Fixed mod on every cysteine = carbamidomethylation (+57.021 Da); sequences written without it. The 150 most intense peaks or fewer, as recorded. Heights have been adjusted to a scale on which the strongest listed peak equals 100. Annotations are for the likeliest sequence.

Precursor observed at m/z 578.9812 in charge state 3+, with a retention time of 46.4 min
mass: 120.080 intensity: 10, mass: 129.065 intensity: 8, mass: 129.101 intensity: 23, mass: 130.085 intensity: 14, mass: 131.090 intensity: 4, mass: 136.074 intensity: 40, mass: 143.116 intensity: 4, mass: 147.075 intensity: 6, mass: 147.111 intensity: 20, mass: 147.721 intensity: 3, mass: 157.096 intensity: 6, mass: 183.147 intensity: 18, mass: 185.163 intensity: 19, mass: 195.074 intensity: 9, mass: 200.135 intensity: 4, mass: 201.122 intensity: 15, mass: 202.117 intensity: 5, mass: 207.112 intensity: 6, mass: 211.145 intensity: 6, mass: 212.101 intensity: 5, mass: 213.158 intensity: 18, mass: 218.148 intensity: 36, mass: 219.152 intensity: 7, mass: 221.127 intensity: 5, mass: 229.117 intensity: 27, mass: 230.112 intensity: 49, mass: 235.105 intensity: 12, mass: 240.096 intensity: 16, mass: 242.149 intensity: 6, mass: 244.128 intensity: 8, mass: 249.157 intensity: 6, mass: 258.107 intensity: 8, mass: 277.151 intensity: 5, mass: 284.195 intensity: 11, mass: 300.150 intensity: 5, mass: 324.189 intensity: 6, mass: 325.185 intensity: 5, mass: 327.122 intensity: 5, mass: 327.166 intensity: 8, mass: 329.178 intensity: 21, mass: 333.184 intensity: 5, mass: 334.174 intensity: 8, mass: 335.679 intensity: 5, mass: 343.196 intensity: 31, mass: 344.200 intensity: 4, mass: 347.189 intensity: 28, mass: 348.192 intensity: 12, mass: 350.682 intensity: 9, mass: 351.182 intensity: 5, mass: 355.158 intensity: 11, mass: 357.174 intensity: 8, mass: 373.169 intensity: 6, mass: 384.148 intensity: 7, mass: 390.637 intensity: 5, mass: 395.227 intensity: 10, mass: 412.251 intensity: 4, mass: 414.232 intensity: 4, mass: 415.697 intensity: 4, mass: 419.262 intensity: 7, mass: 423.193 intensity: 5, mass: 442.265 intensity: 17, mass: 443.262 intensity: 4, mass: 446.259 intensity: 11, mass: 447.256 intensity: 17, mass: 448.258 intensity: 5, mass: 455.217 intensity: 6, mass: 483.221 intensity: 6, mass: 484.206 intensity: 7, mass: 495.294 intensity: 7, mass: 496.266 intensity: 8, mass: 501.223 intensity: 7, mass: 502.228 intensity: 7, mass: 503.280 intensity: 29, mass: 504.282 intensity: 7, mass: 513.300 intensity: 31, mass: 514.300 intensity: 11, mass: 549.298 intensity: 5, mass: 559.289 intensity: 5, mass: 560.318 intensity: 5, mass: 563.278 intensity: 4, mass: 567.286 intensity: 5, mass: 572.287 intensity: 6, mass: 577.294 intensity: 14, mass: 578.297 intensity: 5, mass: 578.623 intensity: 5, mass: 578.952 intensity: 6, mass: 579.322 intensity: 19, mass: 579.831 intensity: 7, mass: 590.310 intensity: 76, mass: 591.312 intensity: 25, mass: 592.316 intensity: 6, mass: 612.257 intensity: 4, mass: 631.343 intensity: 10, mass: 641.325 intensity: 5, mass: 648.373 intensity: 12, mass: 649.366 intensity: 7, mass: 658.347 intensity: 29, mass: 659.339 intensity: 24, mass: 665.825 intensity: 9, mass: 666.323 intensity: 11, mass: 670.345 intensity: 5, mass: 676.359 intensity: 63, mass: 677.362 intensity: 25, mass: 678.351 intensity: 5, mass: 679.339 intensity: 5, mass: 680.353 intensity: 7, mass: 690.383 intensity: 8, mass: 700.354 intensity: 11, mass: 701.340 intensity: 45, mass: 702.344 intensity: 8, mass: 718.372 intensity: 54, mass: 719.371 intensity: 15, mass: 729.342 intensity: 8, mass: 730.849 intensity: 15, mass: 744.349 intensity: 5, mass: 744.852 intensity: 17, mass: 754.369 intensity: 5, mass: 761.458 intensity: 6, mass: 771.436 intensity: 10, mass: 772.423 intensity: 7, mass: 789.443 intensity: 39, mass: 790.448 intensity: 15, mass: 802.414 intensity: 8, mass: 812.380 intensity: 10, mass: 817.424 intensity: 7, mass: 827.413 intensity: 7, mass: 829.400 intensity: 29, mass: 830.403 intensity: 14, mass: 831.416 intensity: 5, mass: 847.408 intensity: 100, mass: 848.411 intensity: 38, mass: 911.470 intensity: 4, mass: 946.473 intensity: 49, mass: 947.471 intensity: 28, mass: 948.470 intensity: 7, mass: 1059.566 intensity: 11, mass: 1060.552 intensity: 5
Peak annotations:
y1	147.111
y2	218.148
y3	347.189
y4	446.259
y5	503.280
y7	718.372
y8	847.408
y9	946.473
y10	1059.566
b3	329.178
b4	442.265
b5	513.300
b6	676.359
b7	789.443
y1-H2O	129.101
y1-NH3	130.085
y2-H2O	200.135
y2-NH3	201.122
y7-H2O	700.354
y7-NH3	701.340
y7-H2O++	350.682
y8-H2O	829.400
y8-NH3++	415.697
b5-H2O	495.294
b5-NH3	496.266
b6-H2O	658.347
b6-NH3	659.339
b7-H2O	771.436
b7-NH3	772.423
int GV	157.096
int LV-CO	185.163
int AY-CO	207.112
int LV	213.158
int VE	229.117
int AY	235.105
int QL	242.149
int YL-CO	249.157
int YL	277.151
int VEA	300.150
int IAY	348.192
int GVEA	357.174
int AYLV	447.256
imm Y	136.074
y1-NH3 isotope	131.090
y2 isotope	219.152
y7-H2O++ isotope	351.182
int AYLV isotope	448.258
y5 isotope	504.282
b5 isotope	514.300
b6 isotope	677.362
y7-NH3 isotope	702.344
y7 isotope	719.371
b7 isotope	790.448
y8-H2O isotope	830.403
y8 isotope	848.411
y9 isotope	947.471
y9 2nd isotope	948.470
Potential peptides:
1. SQLIAYLVENTGVEAK, 0.98
Formula: C77H127N19O26
Mass error: +1.0 ppm
Bond coverage: 12 of 15
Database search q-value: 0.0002
Stretches of unproven order: S1-L3, N10-T11

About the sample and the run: The proteins were cleaved with trypsin. MS instrument: Orbitrap Exploris 480 | fragmentation: HCD.